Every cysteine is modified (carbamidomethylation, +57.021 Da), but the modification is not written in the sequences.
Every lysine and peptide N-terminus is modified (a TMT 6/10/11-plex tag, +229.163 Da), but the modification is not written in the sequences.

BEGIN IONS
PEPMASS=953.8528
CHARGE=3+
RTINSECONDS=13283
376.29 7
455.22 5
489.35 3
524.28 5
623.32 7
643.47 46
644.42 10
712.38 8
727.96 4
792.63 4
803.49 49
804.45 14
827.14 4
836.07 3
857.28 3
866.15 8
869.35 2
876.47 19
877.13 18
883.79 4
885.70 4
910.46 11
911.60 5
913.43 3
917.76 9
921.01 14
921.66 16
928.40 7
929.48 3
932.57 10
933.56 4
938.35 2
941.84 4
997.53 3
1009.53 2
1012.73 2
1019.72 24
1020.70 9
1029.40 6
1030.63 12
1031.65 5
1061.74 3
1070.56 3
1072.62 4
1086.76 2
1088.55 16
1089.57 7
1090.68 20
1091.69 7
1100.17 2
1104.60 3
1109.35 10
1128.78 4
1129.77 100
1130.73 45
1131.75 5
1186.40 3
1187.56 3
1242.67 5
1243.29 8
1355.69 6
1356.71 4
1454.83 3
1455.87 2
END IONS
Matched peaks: 1129.77 [b9], 803.49 [y5], 643.47 [y4], 1130.73 [b9 isotope], 1019.72 [y7], 1090.68 [y8], 876.47 [b15-H2O++], 921.01 [b16++], 804.45 [y5 isotope], 1030.63 [b8], 644.42 [y4 isotope], 932.57 [y6], 1109.35 [b19++], 917.76 [b7], 1020.70 [y7 isotope], 866.15 [y14++], 376.29 [y1], 1091.69 [y8 isotope], 1355.69 [b11], 1031.65 [b8 isotope], 1242.67 [b22++], 827.14 [b14-H2O++], 933.56 [y6 isotope], 885.70 [b15++], 727.96 [b12++], 1356.71 [b11 isotope], 1072.62 [y8-H2O], 792.63 [b13++], 1454.83 [b12], 836.07 [b14++], 489.35 [y2], 1100.17 [b19-H2O++], 1455.87 [b12 isotope], 1012.73 [b8-H2O]
Sequence: AIVTTDSLVPEVESVASECPGLK (99%)
Modifications: only the fixed ones | Mass error: +0.5 ppm | Backbone bonds with an ion: 14 of 22

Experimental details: The sample is from Rattus norvegicus. Recorded for this sample: strain: Han Wistar (RjHan:WI); time: 12 weeks on diet; diet: CDAA and CSAA animals mixed in one TMT plex. Proteins were digested with trypsin. Recorded with CID fragmentation (instrument: Orbitrap Fusion Lumos). Fragments were measured at unit resolution, so match them within 0.5 m/z.